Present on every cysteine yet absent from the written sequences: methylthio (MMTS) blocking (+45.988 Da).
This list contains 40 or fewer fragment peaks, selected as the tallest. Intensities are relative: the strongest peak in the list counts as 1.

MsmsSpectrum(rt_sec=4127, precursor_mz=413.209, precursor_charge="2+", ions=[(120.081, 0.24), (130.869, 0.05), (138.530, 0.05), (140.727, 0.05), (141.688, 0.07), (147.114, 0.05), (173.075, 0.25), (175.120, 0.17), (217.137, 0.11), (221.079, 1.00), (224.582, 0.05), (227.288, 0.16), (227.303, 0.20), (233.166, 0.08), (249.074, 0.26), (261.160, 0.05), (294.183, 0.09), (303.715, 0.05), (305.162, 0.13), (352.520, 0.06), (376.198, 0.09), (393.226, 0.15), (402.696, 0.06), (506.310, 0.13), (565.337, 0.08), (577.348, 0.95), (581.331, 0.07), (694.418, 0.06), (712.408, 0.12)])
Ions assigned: y1 +R = 175.120, y3 +AF = 393.226, y4 +L = 506.310, y5 +A = 577.348, b2 +CV = 249.074, y2-NH3 = 305.162, y3-NH3 = 376.198, a2 = 221.079, immonium F = 120.081
Call: CVALAFR (prob. 0.75); else CVAIAFR (prob. 0.20)
Leucine and isoleucine cannot be told apart here.
Measured neutral mass: 824.403 Da

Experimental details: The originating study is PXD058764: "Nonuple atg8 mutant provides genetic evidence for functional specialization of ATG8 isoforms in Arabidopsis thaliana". This one is from Arabidopsis thaliana. Sample conditions: strain: Col-0; material: seedlings, 7-day-old; extract: streptavidin pull-down of biotinylated proteins, on-bead trypsin digest. Protease for the digest: trypsin. How were the spectra acquired? On Orbitrap Exploris 480, using HCD.